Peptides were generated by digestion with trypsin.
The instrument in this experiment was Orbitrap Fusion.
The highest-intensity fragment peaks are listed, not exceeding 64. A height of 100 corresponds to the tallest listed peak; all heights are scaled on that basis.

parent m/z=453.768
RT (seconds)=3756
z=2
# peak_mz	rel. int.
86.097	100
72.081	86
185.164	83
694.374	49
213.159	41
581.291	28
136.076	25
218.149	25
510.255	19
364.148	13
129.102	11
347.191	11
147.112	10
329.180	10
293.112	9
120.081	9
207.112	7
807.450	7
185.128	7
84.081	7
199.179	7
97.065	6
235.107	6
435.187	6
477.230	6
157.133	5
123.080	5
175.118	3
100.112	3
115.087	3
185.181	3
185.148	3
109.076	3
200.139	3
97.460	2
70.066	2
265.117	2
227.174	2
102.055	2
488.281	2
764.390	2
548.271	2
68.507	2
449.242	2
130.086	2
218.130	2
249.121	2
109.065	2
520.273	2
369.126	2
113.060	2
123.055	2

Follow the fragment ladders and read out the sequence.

Precursor: m/z 453.768; charge: 2+; neutral mass: 905.521 Da.

The y ions, taken from the C-terminus, build up from water plus a proton (19.018):
y1 147.112: +128.094 = K
y2 218.149: +71.037 = A
y3 347.191: +129.042 = E
y4 510.255: +163.064 = Y
y5 581.291: +71.036 = A
y6 694.374: +113.083 = L/I
Spacing between the final y ion and MH+: 212.15 = maybe L/I + V; order not shown

Together the steps give <212.15>LAYEAK, with each open stretch written as its mass. Mass does not tell L from I, so L stands for either.

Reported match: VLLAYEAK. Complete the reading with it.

Gap 212.15 -> VL (212.152)
Its calculated mass is 905.522 Da, and the precursor gives 905.521.

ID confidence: 0.99
Marked peaks: 147.11 is y_1+, 218.15 is y_2+, 347.19 is y_3+, 510.26 is y_4+, 581.29 is y_5+, 694.37 is y_6+, 213.16 is b_2+, 129.10 is y_1-H2O+, 130.09 is y_1-NH3+, 200.14 is y_2-H2O+, 329.18 is y_3-H2O+, 185.16 is a_2+, 157.13 is int(LA-CO), 185.13 is int(LA), 199.18 is int(LL-CO), 207.11 is int(AY-CO), 227.17 is int(LL), 235.11 is int(AY), 265.12 is int(YE-CO), 293.11 is int(YE), 364.15 is int(AYE), 435.19 is int(AYEA), 477.23 is int(LAYE), 72.08 is Imm-V, 84.08 is Imm-K-NH3, 86.10 is Imm-L/I, 102.06 is Imm-E, 136.08 is Imm-Y